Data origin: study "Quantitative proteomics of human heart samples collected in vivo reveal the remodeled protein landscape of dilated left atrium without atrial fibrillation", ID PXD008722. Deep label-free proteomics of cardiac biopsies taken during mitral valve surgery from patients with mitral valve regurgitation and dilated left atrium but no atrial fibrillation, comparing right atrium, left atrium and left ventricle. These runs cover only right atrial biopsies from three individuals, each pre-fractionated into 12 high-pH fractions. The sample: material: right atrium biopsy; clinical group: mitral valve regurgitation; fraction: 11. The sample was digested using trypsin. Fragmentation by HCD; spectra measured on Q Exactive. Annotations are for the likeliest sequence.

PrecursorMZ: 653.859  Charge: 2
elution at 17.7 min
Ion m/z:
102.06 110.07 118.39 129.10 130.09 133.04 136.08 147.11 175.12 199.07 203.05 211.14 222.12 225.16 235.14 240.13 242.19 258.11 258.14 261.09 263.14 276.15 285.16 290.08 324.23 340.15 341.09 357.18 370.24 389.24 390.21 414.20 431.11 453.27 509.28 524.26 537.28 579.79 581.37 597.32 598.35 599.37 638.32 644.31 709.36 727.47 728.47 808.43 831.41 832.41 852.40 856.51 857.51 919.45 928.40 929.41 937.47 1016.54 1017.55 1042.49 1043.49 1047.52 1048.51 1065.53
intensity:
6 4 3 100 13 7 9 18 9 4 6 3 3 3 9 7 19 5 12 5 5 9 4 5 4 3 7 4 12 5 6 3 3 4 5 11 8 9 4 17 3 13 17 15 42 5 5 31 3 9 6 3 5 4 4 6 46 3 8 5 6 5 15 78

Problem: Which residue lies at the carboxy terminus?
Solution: That is arginine (R).

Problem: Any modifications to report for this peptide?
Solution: No reportable modification.

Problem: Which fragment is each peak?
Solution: {"y(9)": 1065.53, "y(8)": 937.47, "y(6)": 709.36, "y(7)": 808.43, "b(2)": 242.19, "y(5)": 638.32, "y(10)++": 597.32, "y(9)-NH3": 1048.51, "b(3)": 370.24, "y(9)-H2O++": 524.26, "y(1)": 175.12, "y(4)": 537.28, "y(3)": 390.21, "imm E": 102.06, "y(9)-H2O": 1047.52, "int. QE": 258.11, "int. QEV": 357.18, "y(8)-H2O": 919.45, "b(5)": 598.35, "b(2)-NH3": 225.16}

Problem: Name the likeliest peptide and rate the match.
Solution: LKQEVATFSQR
Probability correct: 99%

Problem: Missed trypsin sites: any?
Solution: Yes, 1: after K2.